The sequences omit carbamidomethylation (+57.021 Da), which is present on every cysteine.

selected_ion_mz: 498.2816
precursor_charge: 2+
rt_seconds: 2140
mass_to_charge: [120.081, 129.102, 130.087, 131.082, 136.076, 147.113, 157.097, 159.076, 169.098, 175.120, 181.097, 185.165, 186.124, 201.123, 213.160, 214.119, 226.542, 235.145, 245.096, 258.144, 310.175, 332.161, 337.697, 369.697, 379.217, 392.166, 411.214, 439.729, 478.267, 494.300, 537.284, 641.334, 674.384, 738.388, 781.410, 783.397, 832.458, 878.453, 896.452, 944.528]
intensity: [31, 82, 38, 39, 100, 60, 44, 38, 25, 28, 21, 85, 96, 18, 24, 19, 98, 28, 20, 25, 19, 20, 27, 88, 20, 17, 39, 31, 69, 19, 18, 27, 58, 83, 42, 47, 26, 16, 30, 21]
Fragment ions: 147.113: y1 +K, 310.175: y2 +Y, 478.267: y4 +PA, 641.334: y5 +Y, 783.397: y7 +AA, 213.160: b2 +LV, 129.102: y1-H2O, 130.087: y1-NH3, 185.165: a2, 332.161: internal-AYP, 136.076: Y immonium
Peptide call: LVAAYPAYK (firm)
Monoisotopic mass: 994.5488 Da
Intensity explained: 35%
Bond coverage: 5 of 8
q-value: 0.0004
Measured neutral mass: 994.549 Da
Probable second peptide in the scan: VGTPM[Oxidation]FTVK (2+), giving 157.097: b2, 258.144: b3, 494.300: y4, 738.388: y6, 896.452: y8

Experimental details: The analysed material came from Fomitopsis pinicola. Proteins were cut into peptides with trypsin. Instrument of acquisition: Orbitrap Exploris 480.